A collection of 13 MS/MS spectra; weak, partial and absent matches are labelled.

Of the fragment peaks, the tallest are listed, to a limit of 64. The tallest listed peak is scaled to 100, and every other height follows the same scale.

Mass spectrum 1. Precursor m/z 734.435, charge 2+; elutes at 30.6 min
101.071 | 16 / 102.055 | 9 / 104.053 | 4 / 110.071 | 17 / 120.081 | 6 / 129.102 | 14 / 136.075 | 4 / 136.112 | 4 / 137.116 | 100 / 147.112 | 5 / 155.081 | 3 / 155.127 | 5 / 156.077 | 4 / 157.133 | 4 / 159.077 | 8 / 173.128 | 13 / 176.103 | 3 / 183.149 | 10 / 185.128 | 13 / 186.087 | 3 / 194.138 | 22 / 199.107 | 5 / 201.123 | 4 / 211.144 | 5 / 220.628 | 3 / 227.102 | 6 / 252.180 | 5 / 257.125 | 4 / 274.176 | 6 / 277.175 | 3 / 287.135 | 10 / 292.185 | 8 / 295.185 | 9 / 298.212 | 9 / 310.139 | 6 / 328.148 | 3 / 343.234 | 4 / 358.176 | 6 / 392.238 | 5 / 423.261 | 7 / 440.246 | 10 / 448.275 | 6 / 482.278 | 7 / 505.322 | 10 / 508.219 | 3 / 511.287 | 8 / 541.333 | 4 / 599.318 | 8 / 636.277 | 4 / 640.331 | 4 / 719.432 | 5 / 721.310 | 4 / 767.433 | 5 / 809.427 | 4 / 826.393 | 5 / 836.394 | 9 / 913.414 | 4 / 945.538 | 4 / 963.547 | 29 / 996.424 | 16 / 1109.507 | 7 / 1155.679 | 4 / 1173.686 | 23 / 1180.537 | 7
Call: TGK(+8)PLPFGTLGVHK(+8) (prob. 0.99)
Observed mass: 1466.855 Da
Identified fragments: 110.071 H immonium; 120.081 F immonium; 137.116 y1-H2O; 155.127 y1; 159.077 b2; 274.176 y2-H2O; 277.175 b3-H2O; 292.185 y2; 295.185 b3; 392.238 b4; 448.275 y4; 482.278 y9²⁺; 505.322 b5; 719.432 y7; 945.538 y9-H2O; 963.547 y9; 1155.679 y11-H2O; 1173.686 y11

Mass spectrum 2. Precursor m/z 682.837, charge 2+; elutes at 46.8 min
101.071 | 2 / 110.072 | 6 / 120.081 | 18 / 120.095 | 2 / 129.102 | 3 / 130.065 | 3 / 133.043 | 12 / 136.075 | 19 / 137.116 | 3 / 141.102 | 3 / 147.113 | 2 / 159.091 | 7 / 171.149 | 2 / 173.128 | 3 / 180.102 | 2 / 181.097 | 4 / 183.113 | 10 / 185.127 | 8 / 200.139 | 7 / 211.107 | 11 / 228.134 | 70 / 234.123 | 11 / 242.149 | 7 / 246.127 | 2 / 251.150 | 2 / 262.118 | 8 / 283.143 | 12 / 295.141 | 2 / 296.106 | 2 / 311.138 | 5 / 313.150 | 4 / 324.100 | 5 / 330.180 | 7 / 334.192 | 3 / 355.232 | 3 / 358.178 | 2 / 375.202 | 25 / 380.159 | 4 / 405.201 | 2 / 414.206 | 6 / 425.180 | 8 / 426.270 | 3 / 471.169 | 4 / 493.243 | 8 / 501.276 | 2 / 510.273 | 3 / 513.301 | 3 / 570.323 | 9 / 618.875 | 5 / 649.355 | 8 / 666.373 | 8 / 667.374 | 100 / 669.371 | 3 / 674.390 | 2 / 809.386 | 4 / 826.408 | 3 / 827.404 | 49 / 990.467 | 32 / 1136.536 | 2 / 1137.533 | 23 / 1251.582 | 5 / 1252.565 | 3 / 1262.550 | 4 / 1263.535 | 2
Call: INFYC(cam)PGSALGR(+10) (prob. 0.99)
Observed mass: 1363.659 Da
Identified fragments: 120.081 F immonium; 133.043 C(cam) immonium; 136.075 Y immonium; 185.127 y1; 200.139 a2; 211.107 b2-NH3; 228.134 b2; 234.123 int. NF-CO; 242.149 y2; 262.118 int. NF; 283.143 int. FY-CO; 296.106 int. YC(cam)-CO; 311.138 int. FY; 313.150 int. PGSA; 324.100 int. YC(cam); 334.192 y7²⁺; 355.232 y3; 358.178 b3-NH3; 375.202 b3; 405.201 y8-H2O²⁺; 414.206 y8²⁺; 425.180 int. NFY; 426.270 y4; 471.169 int. FYC(cam); 513.301 y5; 570.323 y6; 667.374 y7; 827.404 y8; 990.467 y9; 1137.533 y10; 1251.582 y11

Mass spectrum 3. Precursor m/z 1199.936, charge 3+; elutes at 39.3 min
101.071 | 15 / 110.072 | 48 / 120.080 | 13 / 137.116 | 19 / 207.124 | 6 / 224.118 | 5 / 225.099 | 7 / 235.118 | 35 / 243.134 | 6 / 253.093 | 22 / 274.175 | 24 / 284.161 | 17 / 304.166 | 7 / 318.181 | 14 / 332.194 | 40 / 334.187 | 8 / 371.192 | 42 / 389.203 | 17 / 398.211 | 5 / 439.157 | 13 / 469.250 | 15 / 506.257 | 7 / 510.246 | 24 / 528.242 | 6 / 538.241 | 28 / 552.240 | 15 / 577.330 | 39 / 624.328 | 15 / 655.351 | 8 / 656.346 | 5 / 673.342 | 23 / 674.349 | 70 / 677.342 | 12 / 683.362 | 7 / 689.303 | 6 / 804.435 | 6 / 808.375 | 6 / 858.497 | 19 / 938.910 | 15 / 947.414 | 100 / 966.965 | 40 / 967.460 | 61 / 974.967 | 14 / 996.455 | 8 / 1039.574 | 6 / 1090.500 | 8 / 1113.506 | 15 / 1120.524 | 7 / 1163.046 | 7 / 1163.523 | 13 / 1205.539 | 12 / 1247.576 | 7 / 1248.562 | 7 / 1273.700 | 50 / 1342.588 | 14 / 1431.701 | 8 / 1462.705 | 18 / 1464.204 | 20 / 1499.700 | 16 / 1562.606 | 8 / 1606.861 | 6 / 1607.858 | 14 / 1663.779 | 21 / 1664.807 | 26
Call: WVDHK(+8)PASNMQTETVMQPHVPHAITVSVANEK(+8) (prob. 0.90)
Observed mass: 3596.786 Da
Identified fragments: 101.071 Q immonium; 110.072 H immonium; 137.116 y1-H2O; 334.187 int. PHV; 389.203 int. DHK(+8); 398.211 y3; 469.250 y4; 510.246 a4; 538.241 b4; 655.351 y6; 656.346 b5-H2O; 674.349 b5; 808.375 b14-H2O²⁺; 996.455 b17²⁺; 1039.574 y10; 1113.506 b19²⁺; 1163.046 b20²⁺; 1273.700 y12; 1462.705 y27²⁺; 1606.861 y15

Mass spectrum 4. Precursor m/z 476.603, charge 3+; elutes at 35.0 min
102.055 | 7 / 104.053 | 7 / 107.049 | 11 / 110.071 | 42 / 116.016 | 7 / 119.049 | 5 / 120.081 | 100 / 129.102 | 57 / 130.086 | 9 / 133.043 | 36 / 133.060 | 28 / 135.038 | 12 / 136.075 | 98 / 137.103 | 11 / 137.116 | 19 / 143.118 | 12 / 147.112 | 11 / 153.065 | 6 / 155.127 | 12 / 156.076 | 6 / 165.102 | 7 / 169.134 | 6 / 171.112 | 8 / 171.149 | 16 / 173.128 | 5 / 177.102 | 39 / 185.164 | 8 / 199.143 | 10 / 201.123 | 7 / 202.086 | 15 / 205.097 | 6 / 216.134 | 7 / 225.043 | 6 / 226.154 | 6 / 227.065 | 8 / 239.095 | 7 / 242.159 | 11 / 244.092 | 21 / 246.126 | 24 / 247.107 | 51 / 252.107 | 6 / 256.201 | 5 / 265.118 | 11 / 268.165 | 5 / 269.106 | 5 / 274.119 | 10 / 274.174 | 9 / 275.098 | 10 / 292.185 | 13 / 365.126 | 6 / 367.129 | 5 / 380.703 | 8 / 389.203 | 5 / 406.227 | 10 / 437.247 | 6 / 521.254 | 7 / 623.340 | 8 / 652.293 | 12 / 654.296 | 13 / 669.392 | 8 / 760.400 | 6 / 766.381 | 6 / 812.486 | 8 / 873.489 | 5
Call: DQVVILHHMLSK(+8) (prob. 0.70)
Observed mass: 1426.787 Da
Identified fragments: 104.053 M immonium; 110.071 H immonium; 137.116 y1-H2O; 155.127 y1; 227.065 b2-NH3; 242.159 y2; 244.092 b2; 380.703 y6²⁺; 437.247 y7²⁺; 623.340 y5; 760.400 y6; 873.489 y7

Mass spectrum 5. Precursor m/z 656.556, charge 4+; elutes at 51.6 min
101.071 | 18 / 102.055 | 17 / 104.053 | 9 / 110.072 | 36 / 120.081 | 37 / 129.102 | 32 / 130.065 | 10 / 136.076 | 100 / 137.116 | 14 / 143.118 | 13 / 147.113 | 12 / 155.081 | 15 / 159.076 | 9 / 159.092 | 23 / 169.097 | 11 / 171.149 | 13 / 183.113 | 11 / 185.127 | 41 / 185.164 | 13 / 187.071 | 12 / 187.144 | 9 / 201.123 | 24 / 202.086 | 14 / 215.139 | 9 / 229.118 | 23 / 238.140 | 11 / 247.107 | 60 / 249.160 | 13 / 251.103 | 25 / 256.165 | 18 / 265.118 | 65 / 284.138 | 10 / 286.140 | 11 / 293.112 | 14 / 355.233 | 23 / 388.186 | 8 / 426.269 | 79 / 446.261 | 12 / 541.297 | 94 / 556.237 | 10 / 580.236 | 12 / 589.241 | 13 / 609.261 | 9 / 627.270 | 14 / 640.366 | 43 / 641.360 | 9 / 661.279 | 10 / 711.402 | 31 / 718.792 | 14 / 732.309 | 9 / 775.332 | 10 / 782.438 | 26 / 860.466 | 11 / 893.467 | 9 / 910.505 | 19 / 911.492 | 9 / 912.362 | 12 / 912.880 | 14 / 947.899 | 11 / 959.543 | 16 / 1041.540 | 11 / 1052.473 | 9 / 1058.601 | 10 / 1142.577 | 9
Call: EYLDYDDTR(+10)YHTMQAAVDAVAR(+10) (prob. 0.99)
Observed mass: 2622.195 Da
Identified fragments: 101.071 Q immonium; 102.055 a1; 104.053 M immonium; 110.072 H immonium; 136.076 Y immonium; 159.076 int. DA-CO; 185.127 y1; 187.071 int. DA; 201.123 int. LD-CO; 229.118 int. LD; 256.165 y2; 265.118 a2; 286.140 int. AVD; 293.112 b2; 355.233 y3; 388.186 b3-H2O; 426.269 y4; 541.297 y5; 640.366 y6; 711.402 y7; 732.309 b11-H2O²⁺; 782.438 y8; 893.467 y9-NH3; 910.505 y9; 912.880 b14-NH3²⁺; 947.899 b15-H2O²⁺; 1041.540 y10; 1142.577 y11

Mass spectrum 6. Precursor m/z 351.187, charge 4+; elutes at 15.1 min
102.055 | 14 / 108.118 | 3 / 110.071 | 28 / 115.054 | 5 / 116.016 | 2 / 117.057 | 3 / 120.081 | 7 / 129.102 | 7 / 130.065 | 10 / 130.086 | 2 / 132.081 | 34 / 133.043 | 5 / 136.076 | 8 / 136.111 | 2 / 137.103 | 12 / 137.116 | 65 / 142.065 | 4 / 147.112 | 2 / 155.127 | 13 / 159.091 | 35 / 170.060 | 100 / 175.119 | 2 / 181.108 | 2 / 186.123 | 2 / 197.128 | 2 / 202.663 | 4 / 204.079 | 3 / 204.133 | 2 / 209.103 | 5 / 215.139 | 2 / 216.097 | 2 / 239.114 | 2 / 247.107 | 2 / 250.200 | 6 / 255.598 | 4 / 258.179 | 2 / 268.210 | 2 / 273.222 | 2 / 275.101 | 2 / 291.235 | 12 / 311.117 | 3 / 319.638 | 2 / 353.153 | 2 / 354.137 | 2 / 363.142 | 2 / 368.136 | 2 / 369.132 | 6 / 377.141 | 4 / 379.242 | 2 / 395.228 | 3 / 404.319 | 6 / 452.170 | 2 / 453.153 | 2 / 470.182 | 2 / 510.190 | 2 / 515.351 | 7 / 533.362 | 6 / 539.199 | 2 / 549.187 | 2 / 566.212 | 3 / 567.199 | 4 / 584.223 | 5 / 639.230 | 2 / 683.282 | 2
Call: WC(cam)AHTNVELK(+8)K(+8) (prob. 0.65)
Observed mass: 1400.719 Da
Identified fragments: 102.055 E immonium; 110.071 H immonium; 133.043 C(cam) immonium; 137.116 y1-H2O; 155.127 y1; 159.091 W immonium; 202.663 y3²⁺; 258.179 y4-H2O²⁺; 291.235 y2; 353.153 int. HTN; 369.132 int. C(cam)AH; 377.141 b6-NH3²⁺; 379.242 int. ELK(+8); 404.319 y3; 470.182 int. C(cam)AHT; 515.351 y4-H2O; 533.362 y4

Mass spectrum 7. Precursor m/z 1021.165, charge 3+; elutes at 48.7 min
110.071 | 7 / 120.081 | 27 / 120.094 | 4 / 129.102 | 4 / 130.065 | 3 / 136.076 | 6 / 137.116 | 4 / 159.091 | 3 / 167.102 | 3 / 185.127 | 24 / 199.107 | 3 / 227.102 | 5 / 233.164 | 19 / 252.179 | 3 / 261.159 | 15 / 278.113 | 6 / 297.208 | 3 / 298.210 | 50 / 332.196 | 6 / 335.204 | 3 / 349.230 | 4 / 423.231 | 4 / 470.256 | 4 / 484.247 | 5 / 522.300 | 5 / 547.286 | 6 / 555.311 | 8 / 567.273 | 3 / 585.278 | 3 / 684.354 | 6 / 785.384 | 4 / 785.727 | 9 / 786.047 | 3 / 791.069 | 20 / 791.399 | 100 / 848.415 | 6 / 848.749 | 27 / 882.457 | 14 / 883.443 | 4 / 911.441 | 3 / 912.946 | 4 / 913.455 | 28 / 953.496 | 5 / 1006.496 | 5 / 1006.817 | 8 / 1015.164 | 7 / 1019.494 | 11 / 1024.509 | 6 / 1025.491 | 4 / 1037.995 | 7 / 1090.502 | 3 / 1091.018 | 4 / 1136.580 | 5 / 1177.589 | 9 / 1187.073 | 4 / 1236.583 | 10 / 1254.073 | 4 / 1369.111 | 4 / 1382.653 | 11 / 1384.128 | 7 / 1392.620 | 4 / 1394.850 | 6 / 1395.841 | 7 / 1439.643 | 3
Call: FLAADGDPAR(+10)PDGSWTFAQR(+10)PTEQELR(+10) (prob. 0.90)
Observed mass: 3060.473 Da
Identified fragments: 120.081 F immonium; 159.091 W immonium; 185.127 y1; 199.107 int. PT; 233.164 a2; 261.159 b2; 298.210 y2; 332.196 b3; 335.204 int. PAR(+10); 547.286 int. PAR(+10)PD; 555.311 y4; 684.354 y5; 882.457 y7; 913.455 y15²⁺; 1006.496 b10-H2O; 1015.164 prec-H2O³⁺; 1019.494 y17²⁺; 1024.509 b10; 1177.589 y20-H2O²⁺; 1236.583 b12; 1382.653 b25²⁺

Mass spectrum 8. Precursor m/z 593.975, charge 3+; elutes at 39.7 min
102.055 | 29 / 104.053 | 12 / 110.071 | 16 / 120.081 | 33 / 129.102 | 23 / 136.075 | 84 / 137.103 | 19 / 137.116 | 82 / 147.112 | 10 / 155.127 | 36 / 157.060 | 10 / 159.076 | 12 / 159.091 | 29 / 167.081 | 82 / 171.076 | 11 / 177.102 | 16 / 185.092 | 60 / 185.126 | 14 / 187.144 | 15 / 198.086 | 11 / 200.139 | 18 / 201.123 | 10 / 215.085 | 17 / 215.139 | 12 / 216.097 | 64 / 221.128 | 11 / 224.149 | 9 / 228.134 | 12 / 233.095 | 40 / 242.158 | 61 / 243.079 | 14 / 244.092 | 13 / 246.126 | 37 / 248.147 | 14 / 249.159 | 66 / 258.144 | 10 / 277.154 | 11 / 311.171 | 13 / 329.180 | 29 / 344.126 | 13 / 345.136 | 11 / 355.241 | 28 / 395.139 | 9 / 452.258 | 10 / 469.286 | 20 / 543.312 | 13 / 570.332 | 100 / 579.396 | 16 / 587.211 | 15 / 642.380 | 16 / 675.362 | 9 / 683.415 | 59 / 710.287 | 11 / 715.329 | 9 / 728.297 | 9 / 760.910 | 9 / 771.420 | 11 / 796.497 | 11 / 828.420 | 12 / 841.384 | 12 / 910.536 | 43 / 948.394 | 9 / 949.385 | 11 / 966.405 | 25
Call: EMTNEEK(+8)NIITNLSK(+8) (prob. 0.99)
Observed mass: 1778.903 Da
Identified fragments: 102.055 a1; 104.053 M immonium; 137.116 y1-H2O; 155.127 y1; 224.149 y2-H2O; 233.095 a2; 242.158 y2; 243.079 b2-H2O; 277.154 y5-NH3²⁺; 311.171 int. ITN-H2O; 329.180 int. ITN; 344.126 b3-H2O; 345.136 int. TNE; 355.241 y3; 452.258 y4-NH3; 469.286 y4; 570.332 y5; 587.211 b5-H2O; 683.415 y6; 796.497 y7; 910.536 y8; 966.405 b8-H2O

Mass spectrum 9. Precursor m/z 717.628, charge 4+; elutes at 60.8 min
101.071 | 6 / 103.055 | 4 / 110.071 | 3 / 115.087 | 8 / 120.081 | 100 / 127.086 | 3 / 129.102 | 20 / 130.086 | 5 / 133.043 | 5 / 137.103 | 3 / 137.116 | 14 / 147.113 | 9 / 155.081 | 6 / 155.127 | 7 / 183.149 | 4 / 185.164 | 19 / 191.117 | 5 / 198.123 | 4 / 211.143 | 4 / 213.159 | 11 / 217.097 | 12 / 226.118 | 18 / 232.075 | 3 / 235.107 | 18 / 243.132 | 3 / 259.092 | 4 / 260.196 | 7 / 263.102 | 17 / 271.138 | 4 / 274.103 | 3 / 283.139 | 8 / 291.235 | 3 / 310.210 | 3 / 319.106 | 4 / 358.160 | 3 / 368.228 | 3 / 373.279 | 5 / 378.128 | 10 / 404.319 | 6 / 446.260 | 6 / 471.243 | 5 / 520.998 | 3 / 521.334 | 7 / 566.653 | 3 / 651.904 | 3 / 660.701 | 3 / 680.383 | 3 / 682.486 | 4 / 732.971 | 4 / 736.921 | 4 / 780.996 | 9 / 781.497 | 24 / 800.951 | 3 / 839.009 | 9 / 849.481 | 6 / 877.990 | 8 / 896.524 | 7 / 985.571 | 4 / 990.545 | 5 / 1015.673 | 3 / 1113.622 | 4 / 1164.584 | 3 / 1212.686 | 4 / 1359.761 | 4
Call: VLEEVC(cam)ASPQGPGALFVQSHLEDLK(+8)K(+8) (prob. 0.99)
Observed mass: 2866.483 Da
Identified fragments: 101.071 Q immonium; 110.071 H immonium; 120.081 F immonium; 133.043 C(cam) immonium; 137.116 y1-H2O; 155.127 y1; 185.164 a2; 213.159 b2; 226.118 int. PGA; 283.139 int. PQG; 291.235 y2; 319.106 int. C(cam)AS; 358.160 int. EEV; 404.319 y3; 471.243 b4; 566.653 y15³⁺; 660.701 y18³⁺; 680.383 y11²⁺; 736.921 y12²⁺; 800.951 y14²⁺; 849.481 y15²⁺; 877.990 y16²⁺; 985.571 y8; 990.545 y18²⁺; 1113.622 y9; 1212.686 y10; 1359.761 y11

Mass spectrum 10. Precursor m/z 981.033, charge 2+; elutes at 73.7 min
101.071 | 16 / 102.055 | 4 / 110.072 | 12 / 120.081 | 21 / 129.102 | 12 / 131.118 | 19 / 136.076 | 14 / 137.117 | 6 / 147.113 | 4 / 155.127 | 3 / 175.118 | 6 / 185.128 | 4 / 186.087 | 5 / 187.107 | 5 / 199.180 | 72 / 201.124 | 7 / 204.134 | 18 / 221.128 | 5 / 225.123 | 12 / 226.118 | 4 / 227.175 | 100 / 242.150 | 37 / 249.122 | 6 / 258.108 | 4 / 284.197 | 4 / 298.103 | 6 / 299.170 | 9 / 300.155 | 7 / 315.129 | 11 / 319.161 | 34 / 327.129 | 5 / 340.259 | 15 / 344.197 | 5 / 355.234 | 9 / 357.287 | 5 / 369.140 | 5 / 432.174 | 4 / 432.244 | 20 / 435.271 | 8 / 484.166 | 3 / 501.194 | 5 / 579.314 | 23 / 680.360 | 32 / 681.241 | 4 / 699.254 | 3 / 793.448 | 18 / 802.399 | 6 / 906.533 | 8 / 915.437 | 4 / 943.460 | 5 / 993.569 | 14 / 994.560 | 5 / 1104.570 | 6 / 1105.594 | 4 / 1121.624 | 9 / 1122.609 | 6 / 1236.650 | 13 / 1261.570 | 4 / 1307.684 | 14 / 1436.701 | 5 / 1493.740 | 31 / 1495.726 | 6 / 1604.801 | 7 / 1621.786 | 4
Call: LLLQGEADQSLLTFID(cam)K (prob. 0.60); else LLLQGEADQSLLTFIDK(cam) (prob. 0.15)
Observed mass: 1960.051 Da
Identified fragments under the best match: 101.071 Q immonium; 102.055 E immonium; 120.081 F immonium; 129.102 y1-H2O; 147.113 y1; 186.087 int. QG; 199.180 a2; 201.124 int. SL; 221.128 int. TF-CO; 227.175 b2; 242.150 int. LQ; 249.122 int. TF; 258.108 int. GEA; 299.170 int. LQG; 315.129 int. QGE; 319.161 y2; 340.259 b3; 355.234 int. LLQ; 432.244 y3; 579.314 y4; 680.360 y5; 793.448 y6; 802.399 y14-H2O²⁺; 906.533 y7; 993.569 y8; 1121.624 y9; 1236.650 y10; 1307.684 y11; 1493.740 y13; 1604.801 y14-NH3; 1621.786 y14

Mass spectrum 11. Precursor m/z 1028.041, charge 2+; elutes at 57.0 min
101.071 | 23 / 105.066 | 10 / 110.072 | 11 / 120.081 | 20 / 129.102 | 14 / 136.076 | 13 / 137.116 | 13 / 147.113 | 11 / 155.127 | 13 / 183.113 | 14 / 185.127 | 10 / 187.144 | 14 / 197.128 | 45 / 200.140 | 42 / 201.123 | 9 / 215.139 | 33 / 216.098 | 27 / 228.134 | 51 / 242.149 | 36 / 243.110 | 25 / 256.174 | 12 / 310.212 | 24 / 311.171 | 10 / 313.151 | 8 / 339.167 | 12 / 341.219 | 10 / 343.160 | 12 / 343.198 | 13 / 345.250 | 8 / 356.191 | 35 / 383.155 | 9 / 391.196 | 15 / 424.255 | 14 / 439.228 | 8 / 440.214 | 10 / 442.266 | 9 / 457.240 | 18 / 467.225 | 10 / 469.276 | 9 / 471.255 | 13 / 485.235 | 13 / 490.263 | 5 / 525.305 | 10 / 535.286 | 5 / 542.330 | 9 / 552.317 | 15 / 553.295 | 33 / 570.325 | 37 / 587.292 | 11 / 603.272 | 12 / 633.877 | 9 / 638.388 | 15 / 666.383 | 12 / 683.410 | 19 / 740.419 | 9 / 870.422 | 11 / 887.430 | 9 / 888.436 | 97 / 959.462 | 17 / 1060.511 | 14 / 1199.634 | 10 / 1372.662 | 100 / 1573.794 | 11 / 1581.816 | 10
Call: ITLQNIPSQTAPGFTAEMK(+8) (prob. 0.90)
Observed mass: 2054.067 Da
Identified fragments: 101.071 Q immonium; 120.081 F immonium; 137.116 y1-H2O; 155.127 y1; 187.144 a2; 197.128 b2-H2O; 200.140 int. NI-CO; 215.139 b2; 216.098 int. SQ; 228.134 int. NI; 242.149 int. LQ; 243.110 int. QN; 310.212 b3-H2O; 313.151 int. PSQ; 343.198 int. TLQ; 356.191 int. LQN; 457.240 int. TLQN; 469.276 int. LQNI; 485.235 int. PSQTA; 542.330 a5; 552.317 b5-H2O; 553.295 b5-NH3; 570.325 b5; 587.292 y5; 603.272 int. PGFTAE; 666.383 b6-NH3; 683.410 b6; 870.422 y8-H2O; 888.436 y8; 959.462 y9; 1060.511 y10; 1372.662 y13

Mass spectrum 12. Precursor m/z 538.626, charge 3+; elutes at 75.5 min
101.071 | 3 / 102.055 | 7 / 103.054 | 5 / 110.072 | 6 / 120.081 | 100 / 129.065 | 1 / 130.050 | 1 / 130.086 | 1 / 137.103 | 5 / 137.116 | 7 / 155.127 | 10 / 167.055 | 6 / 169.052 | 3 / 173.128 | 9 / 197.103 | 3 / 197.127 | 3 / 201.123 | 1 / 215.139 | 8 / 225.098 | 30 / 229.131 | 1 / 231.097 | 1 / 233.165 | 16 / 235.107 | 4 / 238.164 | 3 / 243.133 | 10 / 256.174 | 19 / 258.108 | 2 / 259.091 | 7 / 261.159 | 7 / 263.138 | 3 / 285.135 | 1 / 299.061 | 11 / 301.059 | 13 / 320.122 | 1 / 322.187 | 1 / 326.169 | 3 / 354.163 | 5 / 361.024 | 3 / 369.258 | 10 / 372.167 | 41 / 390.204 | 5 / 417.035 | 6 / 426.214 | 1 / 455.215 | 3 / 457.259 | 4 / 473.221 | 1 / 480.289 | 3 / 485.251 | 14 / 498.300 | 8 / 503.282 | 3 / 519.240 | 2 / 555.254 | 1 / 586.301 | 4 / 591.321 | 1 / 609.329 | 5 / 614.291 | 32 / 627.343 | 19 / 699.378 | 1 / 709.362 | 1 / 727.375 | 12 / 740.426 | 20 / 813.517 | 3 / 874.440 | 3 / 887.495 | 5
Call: SHFIEIFLEELTK(+8) (prob. 0.99)
Observed mass: 1612.856 Da
Identified fragments: 102.055 E immonium; 110.072 H immonium; 120.081 F immonium; 137.116 y1-H2O; 155.127 y1; 197.103 a2; 197.127 int. LT-H2O; 215.139 int. LT; 225.098 b2; 231.097 int. EE-CO; 233.165 int. FI-CO; 238.164 y2-H2O; 243.133 int. IE; 256.174 y2; 259.091 int. EE; 261.159 int. FI; 285.135 int. HF; 369.258 y3; 372.167 b3; 390.204 int. FIE; 473.221 int. EELT; 480.289 y4-H2O; 485.251 b4; 498.300 y4; 503.282 int. FIEI; 519.240 int. FLEE; 586.301 a5; 609.329 y5-H2O; 614.291 b5; 627.343 y5; 699.378 a6; 709.362 b6-H2O; 727.375 b6; 740.426 y6; 874.440 b7; 887.495 y7

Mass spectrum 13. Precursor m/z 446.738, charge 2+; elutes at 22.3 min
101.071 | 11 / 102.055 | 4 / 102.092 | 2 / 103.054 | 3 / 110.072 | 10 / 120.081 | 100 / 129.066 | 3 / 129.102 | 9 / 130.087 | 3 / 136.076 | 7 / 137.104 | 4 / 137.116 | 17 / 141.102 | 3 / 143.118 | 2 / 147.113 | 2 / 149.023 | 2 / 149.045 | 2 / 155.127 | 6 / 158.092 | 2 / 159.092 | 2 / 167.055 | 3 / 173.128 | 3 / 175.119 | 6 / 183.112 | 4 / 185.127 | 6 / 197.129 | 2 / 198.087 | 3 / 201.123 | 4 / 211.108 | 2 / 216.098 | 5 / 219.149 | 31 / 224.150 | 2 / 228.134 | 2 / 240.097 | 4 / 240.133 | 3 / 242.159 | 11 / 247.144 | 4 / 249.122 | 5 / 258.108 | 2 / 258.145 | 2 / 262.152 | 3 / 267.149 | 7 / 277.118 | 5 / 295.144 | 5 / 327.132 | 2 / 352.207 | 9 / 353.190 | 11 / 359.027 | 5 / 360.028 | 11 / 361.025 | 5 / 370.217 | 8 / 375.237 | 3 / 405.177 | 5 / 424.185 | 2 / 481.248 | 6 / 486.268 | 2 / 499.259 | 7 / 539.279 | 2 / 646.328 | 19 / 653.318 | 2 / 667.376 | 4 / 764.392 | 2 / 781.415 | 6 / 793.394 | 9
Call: VFFEQSK(+8) (prob. 0.99)
Observed mass: 891.461 Da
Identified fragments: 101.071 Q immonium; 102.055 E immonium; 120.081 F immonium; 137.116 y1-H2O; 155.127 y1; 198.087 int. QS-H2O; 216.098 int. QS; 219.149 a2; 224.150 y2-H2O; 240.097 int. EQ-H2O; 242.159 y2; 247.144 b2; 249.122 int. FE-CO; 258.108 int. EQ; 267.149 int. FF-CO; 277.118 int. FE; 295.144 int. FF; 352.207 y3-H2O; 353.190 y3-NH3; 370.217 y3; 405.177 int. FEQ; 424.185 int. FFE; 481.248 y4-H2O; 499.259 y4; 646.328 y5; 793.394 y6

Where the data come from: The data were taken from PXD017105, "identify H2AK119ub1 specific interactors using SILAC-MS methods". Sample from Homo sapiens. Sample details: strain: HEK293T; material: nuclear extract pull-down; extract: mononucleosome pull-down, in-gel digest; bait: H2AK119ub1 mononucleosome and unmodified H2A mononucleosome mixed. The proteins were cleaved with trypsin. Fragmentation by HCD; spectra measured on Q Exactive.